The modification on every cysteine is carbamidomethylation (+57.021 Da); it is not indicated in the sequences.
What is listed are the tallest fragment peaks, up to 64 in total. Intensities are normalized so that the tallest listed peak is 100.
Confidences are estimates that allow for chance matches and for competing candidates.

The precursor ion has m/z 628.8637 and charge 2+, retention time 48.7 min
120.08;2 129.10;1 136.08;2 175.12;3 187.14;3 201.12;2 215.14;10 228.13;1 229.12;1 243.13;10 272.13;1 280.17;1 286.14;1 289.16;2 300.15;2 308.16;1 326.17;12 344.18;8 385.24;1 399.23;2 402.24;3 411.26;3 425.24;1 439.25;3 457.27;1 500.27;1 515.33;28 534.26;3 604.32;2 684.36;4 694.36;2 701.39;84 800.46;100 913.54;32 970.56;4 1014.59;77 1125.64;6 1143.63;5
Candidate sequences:
1. TLELVP(ox)RAVDK, 0.35
Neutral mass: 1255.713 Da
Assigned peaks:
129.10: y1-H2O
187.14: a2
215.14: b2
243.13: internal LE
286.14: internal AVD
326.17: b3-H2O
344.18: b3
439.25: b4-H2O
457.27: b4
684.36: y6-NH3
701.39: y6
800.46: y7
913.54: y8

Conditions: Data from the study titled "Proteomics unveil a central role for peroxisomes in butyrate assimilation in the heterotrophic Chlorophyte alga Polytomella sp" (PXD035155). The specimen is from Polytomella sp. SAG 198.80. Sample details: strain: SAG 198.80; material: cells; medium: HAP medium with acetate (1 gC/L); time: exponential growth phase. Digested with trypsin. Instrument | Q Exactive HF.